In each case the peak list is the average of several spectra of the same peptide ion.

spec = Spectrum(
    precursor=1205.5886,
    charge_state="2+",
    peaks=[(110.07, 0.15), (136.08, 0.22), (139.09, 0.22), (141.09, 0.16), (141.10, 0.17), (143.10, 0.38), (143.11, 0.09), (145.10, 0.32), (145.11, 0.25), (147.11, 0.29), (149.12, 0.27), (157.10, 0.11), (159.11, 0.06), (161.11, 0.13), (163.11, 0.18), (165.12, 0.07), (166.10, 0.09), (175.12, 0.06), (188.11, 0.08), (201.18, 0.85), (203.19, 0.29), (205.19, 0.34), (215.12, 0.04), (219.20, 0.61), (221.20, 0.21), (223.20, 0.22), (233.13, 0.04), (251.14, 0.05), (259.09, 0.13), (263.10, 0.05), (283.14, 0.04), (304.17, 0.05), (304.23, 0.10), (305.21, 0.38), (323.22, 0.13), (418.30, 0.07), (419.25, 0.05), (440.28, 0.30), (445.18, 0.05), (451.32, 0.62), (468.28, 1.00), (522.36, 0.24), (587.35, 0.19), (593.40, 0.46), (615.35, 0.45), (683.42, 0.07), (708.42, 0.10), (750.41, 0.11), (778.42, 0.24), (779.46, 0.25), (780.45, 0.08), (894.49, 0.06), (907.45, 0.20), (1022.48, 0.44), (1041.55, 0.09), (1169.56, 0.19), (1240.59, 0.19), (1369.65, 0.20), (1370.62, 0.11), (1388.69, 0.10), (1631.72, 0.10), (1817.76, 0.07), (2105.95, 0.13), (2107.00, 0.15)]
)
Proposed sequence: [iTRAQ8plex]-YFYEDFAEFDADAAK[iTRAQ8plex]
Match confidence: secure, 99%
Close rivals: none close
Modified residues: an iTRAQ 8-plex tag on the N-terminus and an iTRAQ 8-plex tag on K15
Formula: C99[13C]14H156N22[15N]2O34
Cleavages seen: 14 of 14
Fragment assignments: 136.08 (Imm-Y), 263.10 (DF internal), 305.21 (intact tag), 440.28 (a1), 451.32 (y1), 468.28 (b1), 522.36 (y2), 587.35 (a2), 593.40 (y3), 615.35 (b2), 708.42 (y4), 750.41 (a3), 778.42 (b3), 779.46 (y5), 780.45 (y5 iso1), 894.49 (y6), 907.45 (b4), 1022.48 (b5), 1041.55 (y7), 1169.56 (b6), 1240.59 (b7), 1369.65 (b8), 1388.69 (y10), 1631.72 (b10)

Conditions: Sample species: Escherichia coli. The fragments were produced by HCD.